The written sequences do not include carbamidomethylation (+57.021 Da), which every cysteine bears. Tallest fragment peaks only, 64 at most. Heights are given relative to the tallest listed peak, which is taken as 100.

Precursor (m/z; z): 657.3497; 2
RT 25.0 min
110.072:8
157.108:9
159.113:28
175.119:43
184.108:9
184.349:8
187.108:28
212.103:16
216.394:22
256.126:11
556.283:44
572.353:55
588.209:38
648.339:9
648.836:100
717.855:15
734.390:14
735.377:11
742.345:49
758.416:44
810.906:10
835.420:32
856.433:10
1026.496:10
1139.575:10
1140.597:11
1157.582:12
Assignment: RQGVDADINGLR
Confidence in the match: fairly confident, 90%
Lower-ranked matches: none close
PTMs: none
Chemical formula: C53H92N20O19
Theoretical neutral mass: 1312.6848 Da
Precursor error: +0.1 ppm
Intensity explained: 59%
Bonds covered: 5 of 11
Precursor neutral mass: 1312.685 Da
Matched peaks:
110.072:8 n/a
157.108:9 y1-H2O
159.113:28 n/a
175.119:43 y1
184.108:9 n/a
184.349:8 n/a
187.108:28 n/a
212.103:16 n/a
216.394:22 n/a
256.126:11 n/a
556.283:44 b5
572.353:55 y5
588.209:38 n/a
648.339:9 parent-H2O++
648.836:100 parent-NH3++
717.855:15 n/a
734.390:14 n/a
735.377:11 n/a
742.345:49 b7
758.416:44 y7
810.906:10 n/a
835.420:32 n/a
856.433:10 n/a
1026.496:10 b10
1139.575:10 b11
1140.597:11 n/a
1157.582:12 y11

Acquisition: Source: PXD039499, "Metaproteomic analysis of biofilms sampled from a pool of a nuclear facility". Recorded for this sample: organism: biofilm bacterial community (Sphingomonas, Caulobacter, Acidovorax); material: biofilm scraped from pool wall; setting: storage pool for radioactive materials in a nuclear facility. For digestion, trypsin was used. Measurements were performed with Q Exactive HF as the instrument.